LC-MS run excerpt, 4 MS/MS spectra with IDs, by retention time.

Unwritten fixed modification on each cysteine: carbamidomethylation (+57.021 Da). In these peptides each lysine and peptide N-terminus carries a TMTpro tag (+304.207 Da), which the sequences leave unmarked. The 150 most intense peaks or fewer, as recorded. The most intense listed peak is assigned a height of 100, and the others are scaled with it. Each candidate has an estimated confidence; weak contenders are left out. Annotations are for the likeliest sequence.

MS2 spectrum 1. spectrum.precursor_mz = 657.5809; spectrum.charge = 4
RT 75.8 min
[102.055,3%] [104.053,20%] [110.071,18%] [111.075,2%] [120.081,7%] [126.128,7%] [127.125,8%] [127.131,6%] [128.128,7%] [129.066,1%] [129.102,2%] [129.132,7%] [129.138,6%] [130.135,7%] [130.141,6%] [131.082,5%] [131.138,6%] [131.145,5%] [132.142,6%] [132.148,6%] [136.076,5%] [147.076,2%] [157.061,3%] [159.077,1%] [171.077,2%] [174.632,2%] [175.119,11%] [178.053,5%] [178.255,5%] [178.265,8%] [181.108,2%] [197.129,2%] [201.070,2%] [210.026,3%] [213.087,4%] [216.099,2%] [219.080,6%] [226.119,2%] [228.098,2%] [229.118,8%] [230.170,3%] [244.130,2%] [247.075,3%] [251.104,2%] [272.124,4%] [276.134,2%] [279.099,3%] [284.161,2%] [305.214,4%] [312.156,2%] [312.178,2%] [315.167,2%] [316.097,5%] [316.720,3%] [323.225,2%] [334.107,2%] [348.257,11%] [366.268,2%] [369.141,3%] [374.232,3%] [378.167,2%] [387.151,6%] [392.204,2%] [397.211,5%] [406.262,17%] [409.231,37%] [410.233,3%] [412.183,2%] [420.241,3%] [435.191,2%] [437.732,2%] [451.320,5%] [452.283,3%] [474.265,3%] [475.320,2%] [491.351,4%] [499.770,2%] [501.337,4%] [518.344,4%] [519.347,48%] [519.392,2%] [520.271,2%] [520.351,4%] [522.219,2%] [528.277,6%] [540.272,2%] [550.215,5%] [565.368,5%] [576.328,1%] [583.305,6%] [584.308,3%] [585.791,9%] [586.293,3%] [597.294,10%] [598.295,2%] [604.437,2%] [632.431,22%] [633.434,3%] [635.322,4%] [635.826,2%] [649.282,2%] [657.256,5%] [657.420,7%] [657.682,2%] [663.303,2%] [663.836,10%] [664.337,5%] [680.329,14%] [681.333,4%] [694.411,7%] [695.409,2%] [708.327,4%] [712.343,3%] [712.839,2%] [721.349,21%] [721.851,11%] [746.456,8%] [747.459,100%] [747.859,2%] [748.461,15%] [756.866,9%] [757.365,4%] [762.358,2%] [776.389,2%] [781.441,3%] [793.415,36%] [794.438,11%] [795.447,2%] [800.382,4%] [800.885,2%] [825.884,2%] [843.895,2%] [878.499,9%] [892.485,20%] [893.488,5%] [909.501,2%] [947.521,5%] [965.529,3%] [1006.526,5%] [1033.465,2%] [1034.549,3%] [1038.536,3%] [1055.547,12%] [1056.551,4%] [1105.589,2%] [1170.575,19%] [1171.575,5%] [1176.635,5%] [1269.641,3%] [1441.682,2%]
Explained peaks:
| m/z | ion |
|---|---|
| 175.12 | y1 +R |
| 312.18 | y2 +H |
| 409.23 | y3 +P |
| 540.27 | y4 +M |
| 597.29 | y5 +G |
| 406.26 | b1 +T |
| 519.35 | b2 +I |
| 632.43 | b3 +I |
| 747.46 | b4 +D |
| 878.50 | b5 +M |
| 965.53 | b6 +S |
| 392.20 | y3-NH3 |
| 680.33 | y6-CH4SO |
| 793.42 | y7-CH4SO |
| 892.49 | y8-CH4SO |
| 1055.55 | y9-CH4SO |
| 1170.58 | y10-CH4SO |
| 1269.64 | y11-CH4SO |
| 501.34 | b2-H2O |
| 947.52 | b6-H2O |
| 1034.55 | b7-H2O |
| 1105.59 | b8-H2O |
| 491.35 | a2 |
| 604.44 | a3 |
| 131.08 | internal SA-CO |
| 159.08 | internal SA |
| 201.07 | internal MS-H2O |
| 219.08 | internal MS |
| 229.12 | internal ID |
| 247.08 | internal DM |
| 251.10 | internal DY-CO |
| 272.12 | internal GVD |
| 279.10 | internal DY |
| 316.10 | internal DMS-H2O |
| 334.11 | internal DMS |
| 378.17 | internal VDY |
| 435.19 | internal GVDY |
| 104.05 | immonium M |
| 110.07 | immonium H |
| 136.08 | immonium Y |
| 305.21 | cleaved tag |
| 126.13 | reporter ion |
| 127.13 | reporter ion |
| 127.13 | reporter ion |
| 128.13 | reporter ion |
| 129.13 | reporter ion |
| 129.14 | reporter ion |
| 130.14 | reporter ion |
| 130.14 | reporter ion |
| 131.14 | reporter ion |
| 131.15 | reporter ion |
| 132.14 | reporter ion |
| 132.15 | reporter ion |
| 111.08 | immonium H 13C |
| 410.23 | y3 13C |
| 520.35 | b2 13C |
| 598.30 | y5 13C |
| 633.43 | b3 13C |
| 681.33 | y6-CH4SO 13C |
| 748.46 | b4 13C |
| 893.49 | y8-CH4SO 13C |
| 1056.55 | y9-CH4SO 13C |
| 1171.58 | y10-CH4SO 13C |
Best match: TIIDMSSANGVDYVIM(ox)GMPHR (prob. 99%)
Calculated monoisotopic mass: 2626.2878 Da
Taxon: Mus musculus
Order not fixed by the main ion series: S7-M16

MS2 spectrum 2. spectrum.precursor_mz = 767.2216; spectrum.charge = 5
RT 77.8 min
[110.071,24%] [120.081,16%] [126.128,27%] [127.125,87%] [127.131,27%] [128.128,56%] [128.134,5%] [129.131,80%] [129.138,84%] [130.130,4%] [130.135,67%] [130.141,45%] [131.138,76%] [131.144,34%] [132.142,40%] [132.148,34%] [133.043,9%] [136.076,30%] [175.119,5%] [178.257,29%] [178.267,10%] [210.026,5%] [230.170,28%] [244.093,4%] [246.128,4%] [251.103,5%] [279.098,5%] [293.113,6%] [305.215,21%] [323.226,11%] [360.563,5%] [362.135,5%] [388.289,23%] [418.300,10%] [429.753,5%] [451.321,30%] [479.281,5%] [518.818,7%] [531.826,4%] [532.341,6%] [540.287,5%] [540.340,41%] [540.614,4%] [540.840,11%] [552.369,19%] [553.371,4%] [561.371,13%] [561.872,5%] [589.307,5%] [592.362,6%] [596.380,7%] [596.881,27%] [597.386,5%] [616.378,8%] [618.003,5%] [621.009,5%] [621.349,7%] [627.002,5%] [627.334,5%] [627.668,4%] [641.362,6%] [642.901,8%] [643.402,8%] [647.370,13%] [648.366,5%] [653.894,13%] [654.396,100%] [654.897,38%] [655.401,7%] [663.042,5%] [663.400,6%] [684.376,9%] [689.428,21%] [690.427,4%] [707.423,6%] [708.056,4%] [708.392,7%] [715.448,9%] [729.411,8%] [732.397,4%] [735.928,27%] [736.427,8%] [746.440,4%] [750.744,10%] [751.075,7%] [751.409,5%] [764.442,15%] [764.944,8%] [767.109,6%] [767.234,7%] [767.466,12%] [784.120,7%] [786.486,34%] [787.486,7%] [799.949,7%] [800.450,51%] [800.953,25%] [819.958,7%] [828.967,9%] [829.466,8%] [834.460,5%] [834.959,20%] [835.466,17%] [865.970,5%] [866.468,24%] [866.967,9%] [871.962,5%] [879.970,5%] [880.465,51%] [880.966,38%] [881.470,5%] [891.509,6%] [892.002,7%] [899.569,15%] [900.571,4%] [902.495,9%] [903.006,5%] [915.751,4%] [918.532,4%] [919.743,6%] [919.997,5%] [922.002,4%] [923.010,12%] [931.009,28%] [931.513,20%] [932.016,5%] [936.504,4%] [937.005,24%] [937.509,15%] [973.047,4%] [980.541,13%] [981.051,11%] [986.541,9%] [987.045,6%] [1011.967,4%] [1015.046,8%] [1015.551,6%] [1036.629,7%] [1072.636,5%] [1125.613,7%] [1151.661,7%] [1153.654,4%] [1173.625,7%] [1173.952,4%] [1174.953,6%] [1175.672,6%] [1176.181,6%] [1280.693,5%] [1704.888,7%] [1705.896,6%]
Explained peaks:
| m/z | ion |
|---|---|
| 451.32 | y1 +K |
| 552.37 | y2 +T |
| 689.43 | y3 +H |
| 561.37 | y4++ +K |
| 642.90 | y5++ +Y |
| 707.42 | y6++ +E |
| 764.44 | y7++ +N |
| 828.97 | y8++ +E |
| 902.50 | y9++ +F |
| 931.01 | y10++ +G |
| 621.01 | y10+++ |
| 980.54 | y11++ +V |
| 418.30 | b1 +L |
| 532.34 | b2 +N |
| 647.37 | b3 +D |
| 540.34 | b4++ +K |
| 596.88 | b5++ +L |
| 654.40 | b6++ +D |
| 735.93 | b7++ +Y |
| 800.45 | b8++ +E |
| 880.47 | b9++ +C |
| 937.01 | b10++ +L |
| 986.54 | b11++ +V |
| 1015.05 | b12++ +G |
| 819.96 | y8-H2O++ |
| 922.00 | y10-H2O++ |
| 531.83 | b4-NH3++ |
| 244.09 | internal EN |
| 251.10 | internal DY-CO |
| 279.10 | internal DY |
| 293.11 | internal YE |
| 110.07 | immonium H |
| 120.08 | immonium F |
| 133.04 | immonium C(cam) |
| 136.08 | immonium Y |
| 305.22 | cleaved tag |
| 126.13 | reporter ion |
| 127.13 | reporter ion |
| 127.13 | reporter ion |
| 128.13 | reporter ion |
| 128.13 | reporter ion |
| 129.13 | reporter ion |
| 129.14 | reporter ion |
| 130.13 | reporter ion |
| 130.14 | reporter ion |
| 130.14 | reporter ion |
| 131.14 | reporter ion |
| 131.14 | reporter ion |
| 132.14 | reporter ion |
| 132.15 | reporter ion |
| 540.84 | b4++ 13C |
| 553.37 | y2 13C |
| 561.87 | y4++ 13C |
| 597.39 | b5++ 13C |
| 621.35 | y10+++ 13C |
| 643.40 | y5++ 13C |
| 654.90 | b6++ 13C |
| 655.40 | b6++ 13C2 |
| 690.43 | y3 13C |
| 736.43 | b7++ 13C |
| 764.94 | y7++ 13C |
| 800.95 | b8++ 13C |
| 829.47 | y8++ 13C |
| 880.97 | b9++ 13C |
| 881.47 | b9++ 13C2 |
| 931.51 | y10++ 13C |
| 932.02 | y10++ 13C2 |
| 937.51 | b10++ 13C |
| 981.05 | y11++ 13C |
| 987.05 | b11++ 13C |
| 1015.55 | b12++ 13C |
Best match: LNDKLDYECLVGFENEYKHTK (prob. 99%)
Calculated monoisotopic mass: 3831.0659 Da
Order not fixed by the main ion series: none

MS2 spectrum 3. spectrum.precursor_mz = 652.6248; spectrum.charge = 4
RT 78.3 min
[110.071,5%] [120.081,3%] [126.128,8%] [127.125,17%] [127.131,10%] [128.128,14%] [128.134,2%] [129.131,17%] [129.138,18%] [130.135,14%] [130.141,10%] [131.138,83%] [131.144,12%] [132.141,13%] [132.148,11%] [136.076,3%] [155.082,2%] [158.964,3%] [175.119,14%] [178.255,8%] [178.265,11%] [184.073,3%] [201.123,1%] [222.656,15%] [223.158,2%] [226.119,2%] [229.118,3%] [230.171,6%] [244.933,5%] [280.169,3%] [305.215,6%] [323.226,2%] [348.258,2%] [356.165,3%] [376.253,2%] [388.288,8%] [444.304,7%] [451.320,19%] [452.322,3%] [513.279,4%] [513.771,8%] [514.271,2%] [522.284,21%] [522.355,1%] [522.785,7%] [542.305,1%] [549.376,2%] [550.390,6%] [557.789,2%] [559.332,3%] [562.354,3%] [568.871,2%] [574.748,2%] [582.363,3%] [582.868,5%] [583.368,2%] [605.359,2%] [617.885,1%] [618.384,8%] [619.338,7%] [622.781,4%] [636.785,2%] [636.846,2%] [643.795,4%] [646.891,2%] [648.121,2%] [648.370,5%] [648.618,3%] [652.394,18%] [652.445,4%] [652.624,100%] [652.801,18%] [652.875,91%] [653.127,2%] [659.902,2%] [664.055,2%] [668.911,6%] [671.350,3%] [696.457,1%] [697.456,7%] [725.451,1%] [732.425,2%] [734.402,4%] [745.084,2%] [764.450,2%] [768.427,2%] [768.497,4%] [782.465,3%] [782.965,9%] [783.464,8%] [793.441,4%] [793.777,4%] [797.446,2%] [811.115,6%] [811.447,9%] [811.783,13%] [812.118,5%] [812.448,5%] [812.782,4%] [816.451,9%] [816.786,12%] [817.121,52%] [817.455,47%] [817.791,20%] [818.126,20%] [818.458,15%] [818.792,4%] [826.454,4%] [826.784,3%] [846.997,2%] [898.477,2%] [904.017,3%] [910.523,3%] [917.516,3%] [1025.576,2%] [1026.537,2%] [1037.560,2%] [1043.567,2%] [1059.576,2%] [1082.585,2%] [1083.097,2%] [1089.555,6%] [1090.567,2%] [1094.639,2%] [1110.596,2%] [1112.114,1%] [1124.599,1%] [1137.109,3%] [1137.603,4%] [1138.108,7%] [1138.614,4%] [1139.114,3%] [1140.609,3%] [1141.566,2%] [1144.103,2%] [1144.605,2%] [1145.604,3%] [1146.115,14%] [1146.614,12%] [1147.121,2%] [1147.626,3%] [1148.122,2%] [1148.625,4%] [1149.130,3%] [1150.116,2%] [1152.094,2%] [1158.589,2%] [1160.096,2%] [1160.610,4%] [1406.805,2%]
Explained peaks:
| m/z | ion |
|---|---|
| 175.12 | y1 +R |
| 444.30 | y3 +LR |
| 222.66 | y3++ |
| 559.33 | y4 +D |
| 280.17 | y4++ |
| 1043.57 | y8 |
| 522.28 | y8++ |
| 1158.59 | y9 +D |
| 376.25 | b1 +A |
| 619.34 | b3 +NE |
| 732.43 | b4 +L |
| 582.87 | b5++ +K |
| 618.38 | b6++ +A |
| 668.91 | b7++ +T |
| 725.45 | b8++ +I |
| 782.97 | b9++ +D |
| 847.00 | b10++ +Q |
| 904.02 | b11++ +N |
| 1082.59 | b14++ +LED |
| 542.31 | y4-NH3 |
| 671.35 | y5-NH3 |
| 898.48 | y7-NH3 |
| 1026.54 | y8-NH3 |
| 513.28 | y8-H2O++ |
| 513.77 | y8-NH3++ |
| 1141.57 | y9-NH3 |
| 659.90 | b7-H2O++ |
| 348.26 | a1 |
| 648.12 | precursor-H2O++++ |
| 648.37 | precursor-NH3++++ |
| 652.62 | precursor++++ |
| 305.22 | cleaved tag |
| 126.13 | reporter ion |
| 127.13 | reporter ion |
| 127.13 | reporter ion |
| 128.13 | reporter ion |
| 128.13 | reporter ion |
| 129.13 | reporter ion |
| 129.14 | reporter ion |
| 130.14 | reporter ion |
| 130.14 | reporter ion |
| 131.14 | reporter ion |
| 131.14 | reporter ion |
| 132.14 | reporter ion |
| 132.15 | reporter ion |
| 223.16 | y3++ 13C |
| 514.27 | y8-NH3++ 13C |
| 522.79 | y8++ 13C |
| 583.37 | b5++ 13C |
| 648.62 | precursor-NH3++++ 13C |
| 652.88 | precursor++++ 13C |
| 653.13 | precursor++++ 13C2 |
| 783.46 | b9++ 13C |
Best match: ANELKATIDQNLEDLRR (prob. 99%)
Calculated monoisotopic mass: 2606.4637 Da
Taxon: Mus musculus
Order not fixed by the main ion series: N2-E3, L12-E13, L15-R16

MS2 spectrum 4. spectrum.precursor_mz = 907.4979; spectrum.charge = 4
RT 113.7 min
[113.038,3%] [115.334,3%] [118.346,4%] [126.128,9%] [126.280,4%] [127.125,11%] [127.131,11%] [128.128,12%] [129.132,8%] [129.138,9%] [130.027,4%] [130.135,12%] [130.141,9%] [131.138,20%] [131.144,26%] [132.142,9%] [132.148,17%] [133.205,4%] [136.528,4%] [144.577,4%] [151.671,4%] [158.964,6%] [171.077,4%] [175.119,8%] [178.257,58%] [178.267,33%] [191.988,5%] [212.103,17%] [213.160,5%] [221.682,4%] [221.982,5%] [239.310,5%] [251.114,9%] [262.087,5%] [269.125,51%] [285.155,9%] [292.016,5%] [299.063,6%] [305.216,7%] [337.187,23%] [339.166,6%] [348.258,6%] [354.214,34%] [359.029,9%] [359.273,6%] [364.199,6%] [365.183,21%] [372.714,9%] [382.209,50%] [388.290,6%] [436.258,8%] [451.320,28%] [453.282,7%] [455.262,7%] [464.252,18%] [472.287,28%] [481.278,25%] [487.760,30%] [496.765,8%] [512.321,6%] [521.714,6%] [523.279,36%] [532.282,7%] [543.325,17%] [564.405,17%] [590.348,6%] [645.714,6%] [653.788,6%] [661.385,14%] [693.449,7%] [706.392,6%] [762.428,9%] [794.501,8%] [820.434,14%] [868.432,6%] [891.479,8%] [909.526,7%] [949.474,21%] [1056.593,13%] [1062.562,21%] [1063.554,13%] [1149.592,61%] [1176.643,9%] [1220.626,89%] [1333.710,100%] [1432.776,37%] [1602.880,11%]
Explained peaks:
| m/z | ion |
|---|---|
| 451.32 | y1 +K |
| 564.41 | y2 +L |
| 693.45 | y3 +E |
| 794.50 | y4 +T |
| 909.53 | y5 +D |
| 455.26 | y5++ |
| 1056.59 | y6 +F |
| 590.35 | b3 +VGE |
| 661.39 | b4 +A |
| 762.43 | b5 +T |
| 891.48 | b6 +E |
| 1176.64 | b9 +TAL |
| 305.22 | cleaved tag |
| 126.13 | reporter ion |
| 127.13 | reporter ion |
| 127.13 | reporter ion |
| 128.13 | reporter ion |
| 129.13 | reporter ion |
| 129.14 | reporter ion |
| 130.14 | reporter ion |
| 130.14 | reporter ion |
| 131.14 | reporter ion |
| 131.14 | reporter ion |
| 132.14 | reporter ion |
| 132.15 | reporter ion |
Best match: VGEATETALTCLVEKM(ox)NVFDTELK (prob. 90%)
Calculated monoisotopic mass: 3625.9405 Da
Taxon: Mus musculus
Order not fixed by the main ion series: V1-E3, T7-L9, T10-V18

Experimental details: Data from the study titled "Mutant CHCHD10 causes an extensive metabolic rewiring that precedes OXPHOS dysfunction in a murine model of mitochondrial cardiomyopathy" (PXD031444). Species of origin: Mus musculus. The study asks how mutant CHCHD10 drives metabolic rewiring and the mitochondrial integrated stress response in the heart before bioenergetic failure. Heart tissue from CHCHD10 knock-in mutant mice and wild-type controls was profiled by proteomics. The sample: material: heart. Digest: trypsin. The instrument in this experiment was Orbitrap Fusion Lumos; ions were fragmented by HCD.